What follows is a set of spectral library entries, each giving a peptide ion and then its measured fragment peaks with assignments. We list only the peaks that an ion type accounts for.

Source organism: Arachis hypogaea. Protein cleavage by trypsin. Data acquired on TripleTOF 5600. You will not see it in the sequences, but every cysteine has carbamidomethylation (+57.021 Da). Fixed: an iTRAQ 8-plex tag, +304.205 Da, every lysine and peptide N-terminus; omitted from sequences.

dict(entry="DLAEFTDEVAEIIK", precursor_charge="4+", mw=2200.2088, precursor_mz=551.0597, mzs=[346.124, 420.240, 451.314, 493.193, 505.328, 533.325, 564.399, 604.367, 733.410, 1207.602, 1225.593], intensities=[13, 100, 66, 6, 6, 30, 19, 20, 30, 5, 10], ann=["int(TDE)", "b1", "y1", "int(EFTD)", "a2", "b2", "y2", "b3", "b4", "b8-H2O", "b8"])
Estimated confidence: confident, 99%

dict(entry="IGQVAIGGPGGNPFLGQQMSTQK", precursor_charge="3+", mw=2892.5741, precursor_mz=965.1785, mzs=[212.101, 305.210, 418.291, 451.315, 475.314, 543.289, 579.373, 674.448, 680.416, 702.443, 773.493, 886.574, 898.487, 943.588, 1000.619, 1026.545, 1211.655, 1324.742, 1325.762, 1552.842], intensities=[20, 44, 75, 100, 25, 22, 29, 31, 20, 58, 100, 56, 26, 42, 76, 37, 64, 22, 60, 20], ann=["int(GGP)", "cleaved tag", "b1", "y1", "b2", "int(PFLGQ)", "y2", "a4", "y3", "b4", "b5", "b6", "y5", "b7", "b8", "y6", "y8", "y9", "b12", "b14-NH3"])
Estimated confidence: confident, 99%

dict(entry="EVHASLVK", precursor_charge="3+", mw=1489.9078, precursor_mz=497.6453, mzs=[110.068, 405.717, 414.725, 434.250, 434.289, 505.328, 533.319, 550.393, 670.382, 741.420, 810.430], intensities=[100, 7, 10, 64, 16, 17, 37, 14, 7, 9, 7], ann=["H immonium", "b5-H2O 2+", "b5 2+", "b1", "y1-NH3", "a2", "b2", "y2", "b3", "b4", "b5-H2O"])
Estimated confidence: confident, 99%

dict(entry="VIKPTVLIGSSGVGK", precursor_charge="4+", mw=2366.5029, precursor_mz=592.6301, mzs=[404.276, 451.318, 491.307, 508.347, 517.372, 590.378, 623.922, 664.432, 680.451, 895.523, 949.655, 990.585, 1129.754, 1147.767], intensities=[47, 100, 28, 61, 25, 13, 28, 30, 18, 14, 49, 18, 22, 19], ann=["b1", "y1", "y2-NH3", "y2", "b2", "y3-NH3", "b6 2+", "y4", "b7 2+", "y7", "b3", "y8-H2O", "b5-H2O", "b5"])
Estimated confidence: confident, 99%